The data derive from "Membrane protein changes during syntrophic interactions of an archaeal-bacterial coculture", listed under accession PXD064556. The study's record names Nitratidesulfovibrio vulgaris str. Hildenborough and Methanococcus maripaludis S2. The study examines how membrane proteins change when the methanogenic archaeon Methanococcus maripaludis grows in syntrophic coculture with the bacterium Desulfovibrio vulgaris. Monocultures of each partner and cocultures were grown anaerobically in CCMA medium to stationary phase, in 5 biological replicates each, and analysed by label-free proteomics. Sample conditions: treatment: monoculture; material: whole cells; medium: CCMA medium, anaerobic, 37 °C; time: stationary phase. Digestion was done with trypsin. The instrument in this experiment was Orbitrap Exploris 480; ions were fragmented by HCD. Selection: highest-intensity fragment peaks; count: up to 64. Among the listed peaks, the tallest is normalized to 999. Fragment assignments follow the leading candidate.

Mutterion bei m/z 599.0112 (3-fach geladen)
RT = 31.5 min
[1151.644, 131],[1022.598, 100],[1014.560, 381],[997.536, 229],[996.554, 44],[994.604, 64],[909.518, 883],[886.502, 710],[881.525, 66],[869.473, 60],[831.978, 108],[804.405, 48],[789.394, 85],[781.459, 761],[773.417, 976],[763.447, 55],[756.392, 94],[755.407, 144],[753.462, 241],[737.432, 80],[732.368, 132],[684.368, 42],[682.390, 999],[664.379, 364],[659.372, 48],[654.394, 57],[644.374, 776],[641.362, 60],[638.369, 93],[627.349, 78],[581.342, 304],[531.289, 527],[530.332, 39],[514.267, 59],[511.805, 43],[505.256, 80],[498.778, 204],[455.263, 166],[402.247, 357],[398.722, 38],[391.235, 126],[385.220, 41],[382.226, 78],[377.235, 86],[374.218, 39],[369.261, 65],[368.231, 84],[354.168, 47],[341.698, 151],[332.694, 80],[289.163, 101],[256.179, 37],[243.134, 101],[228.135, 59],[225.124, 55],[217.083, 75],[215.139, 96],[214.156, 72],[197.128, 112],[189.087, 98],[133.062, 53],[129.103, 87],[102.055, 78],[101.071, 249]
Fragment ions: immonium Q = 101.07, immonium E = 102.06, y1 = 133.06, int. DT-CO = 189.09, int. IE-CO = 215.14, int. DT = 217.08, int. IE-H2O = 225.12, int. VQ = 228.14, int. IE = 243.13, b2 = 256.18, y2 = 289.16, b6-H2O++ = 332.69, b6++ = 341.70, b3 = 369.26, b7-H2O++ = 382.23, y3-NH3 = 385.22, b7++ = 391.24, y3 = 402.25, b8++ = 455.26, y8-H2O++ = 498.78, b9++ = 511.81, y4-NH3 = 514.27, y4 = 531.29, b5 = 581.34, y5-NH3 = 627.35, y5 = 644.37, a6 = 654.39, b6-H2O = 664.38, b6 = 682.39, a7 = 753.46, y6-H2O = 755.41, y6-NH3 = 756.39, b7-H2O = 763.45, y6 = 773.42, b7 = 781.46, b14++ = 831.98, y7-NH3 = 869.47, a8 = 881.53, y7 = 886.50, b8 = 909.52, a9 = 994.60, y8-H2O = 996.55, y8-NH3 = 997.54, y8 = 1014.56, b9 = 1022.60, b10 = 1151.64
Leading candidate: VRIPDTVQIEIELRN [confident, 99%]
Molecular formula: C78H135N23O25
Monoisotopic mass: 1793.9999 Da
Share of listed intensity explained: 89%
Bonds covered: 12 of 14
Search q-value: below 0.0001
Taxon: Methanococcus maripaludis
Precursor neutral mass: 1794.012 Da
Order not shown by the fragments: V1-R2, P4-D5